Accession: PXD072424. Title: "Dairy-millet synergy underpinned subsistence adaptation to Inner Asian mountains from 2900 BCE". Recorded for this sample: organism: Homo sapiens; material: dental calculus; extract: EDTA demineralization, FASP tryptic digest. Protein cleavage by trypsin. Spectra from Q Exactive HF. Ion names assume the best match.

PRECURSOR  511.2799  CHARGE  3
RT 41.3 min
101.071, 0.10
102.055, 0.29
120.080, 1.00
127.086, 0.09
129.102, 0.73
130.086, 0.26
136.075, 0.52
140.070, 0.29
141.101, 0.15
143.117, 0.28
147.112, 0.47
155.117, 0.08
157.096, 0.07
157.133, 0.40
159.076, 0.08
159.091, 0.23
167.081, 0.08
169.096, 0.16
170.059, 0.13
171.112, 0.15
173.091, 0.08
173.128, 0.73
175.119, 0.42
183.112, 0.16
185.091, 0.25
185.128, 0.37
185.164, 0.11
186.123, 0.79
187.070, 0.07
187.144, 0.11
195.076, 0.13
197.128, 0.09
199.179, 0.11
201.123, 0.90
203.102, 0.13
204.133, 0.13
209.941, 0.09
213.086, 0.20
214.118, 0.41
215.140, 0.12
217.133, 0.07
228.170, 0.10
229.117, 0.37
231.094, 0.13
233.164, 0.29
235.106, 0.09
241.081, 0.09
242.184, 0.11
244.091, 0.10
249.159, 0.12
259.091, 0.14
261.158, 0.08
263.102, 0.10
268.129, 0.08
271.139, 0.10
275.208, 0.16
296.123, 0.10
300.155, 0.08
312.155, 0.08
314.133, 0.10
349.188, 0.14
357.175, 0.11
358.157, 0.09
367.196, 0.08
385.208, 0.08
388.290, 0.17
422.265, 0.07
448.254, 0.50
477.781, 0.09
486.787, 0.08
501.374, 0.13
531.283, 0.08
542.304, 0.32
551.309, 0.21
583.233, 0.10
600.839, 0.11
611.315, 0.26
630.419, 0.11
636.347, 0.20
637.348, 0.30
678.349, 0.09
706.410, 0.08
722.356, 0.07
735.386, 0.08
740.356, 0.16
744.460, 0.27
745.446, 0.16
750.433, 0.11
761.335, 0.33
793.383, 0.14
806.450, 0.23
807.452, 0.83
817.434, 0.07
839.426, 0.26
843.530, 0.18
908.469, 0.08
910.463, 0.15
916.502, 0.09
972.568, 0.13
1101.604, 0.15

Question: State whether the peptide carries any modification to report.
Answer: No modification to report.

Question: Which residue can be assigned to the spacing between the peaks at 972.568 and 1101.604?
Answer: A difference of 129.036 is observed; it matches glutamate (E), residue mass 129.043.

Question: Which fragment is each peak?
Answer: y1 at 147.112 | y2 at 275.208 | y7 at 843.530 | y7^2+ at 422.265 | y8 at 972.568 | y8^2+ at 486.787 | y9 at 1101.604 | y9^2+ at 551.309 | y10^2+ at 600.839 | b2 at 231.094 | y1-18 at 129.102 | y1-17 at 130.086 | y8-18^2+ at 477.781 | y9-18^2+ at 542.304 | b2-18 at 213.086 | b3-18 at 314.133 | a1 at 102.055 | a2 at 203.102

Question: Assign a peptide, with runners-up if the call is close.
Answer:
* ETTVEEINEIVKK [very strong]

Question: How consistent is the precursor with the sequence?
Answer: Theory gives m/z 511.2786; the error is then +2.5 ppm.